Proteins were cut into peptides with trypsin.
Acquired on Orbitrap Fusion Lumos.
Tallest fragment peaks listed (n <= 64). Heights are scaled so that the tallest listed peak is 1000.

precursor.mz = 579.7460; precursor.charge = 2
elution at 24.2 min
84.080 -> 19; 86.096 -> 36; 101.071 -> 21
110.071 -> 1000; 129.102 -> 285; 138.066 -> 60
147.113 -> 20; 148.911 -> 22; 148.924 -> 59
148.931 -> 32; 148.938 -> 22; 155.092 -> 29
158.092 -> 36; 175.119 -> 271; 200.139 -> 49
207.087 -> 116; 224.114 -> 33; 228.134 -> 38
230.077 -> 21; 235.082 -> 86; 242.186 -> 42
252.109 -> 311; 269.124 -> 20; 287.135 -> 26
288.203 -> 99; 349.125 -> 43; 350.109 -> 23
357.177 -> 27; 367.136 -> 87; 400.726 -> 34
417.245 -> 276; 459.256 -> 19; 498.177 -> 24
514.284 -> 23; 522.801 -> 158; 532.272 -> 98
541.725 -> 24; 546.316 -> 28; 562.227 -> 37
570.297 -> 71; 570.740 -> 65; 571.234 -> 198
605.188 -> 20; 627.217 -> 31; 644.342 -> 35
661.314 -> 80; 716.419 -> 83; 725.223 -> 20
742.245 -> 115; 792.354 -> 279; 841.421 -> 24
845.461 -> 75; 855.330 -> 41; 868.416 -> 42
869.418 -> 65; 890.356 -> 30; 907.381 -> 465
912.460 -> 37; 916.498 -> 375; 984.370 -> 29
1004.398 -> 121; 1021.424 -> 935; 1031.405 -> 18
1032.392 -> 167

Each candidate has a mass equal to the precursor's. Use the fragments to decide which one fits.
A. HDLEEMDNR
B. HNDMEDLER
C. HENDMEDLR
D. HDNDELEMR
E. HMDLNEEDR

Answer: B

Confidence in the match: firm, 99%
Annotated peaks: imm L/I at 86.096; imm H at 110.071; y1-NH3 at 158.092; y1 at 175.119; a2 at 224.114; internal ND at 230.077; b2-NH3 at 235.082; b2 at 252.109; y2-NH3 at 287.135; b3-H2O at 349.125; b3-NH3 at 350.109; b3 at 367.136; y3 at 417.245; b4 at 498.177; y4 at 532.272; precursor-H2O^2+ at 570.740; precursor-NH3^2+ at 571.234; b5 at 627.217; y5 at 661.314; b6-NH3 at 725.223; b6 at 742.245; y6 at 792.354; b7 at 855.330; y7-NH3 at 890.356; y7 at 907.381; b8 at 984.370; y8-NH3 at 1004.398; y8 at 1021.424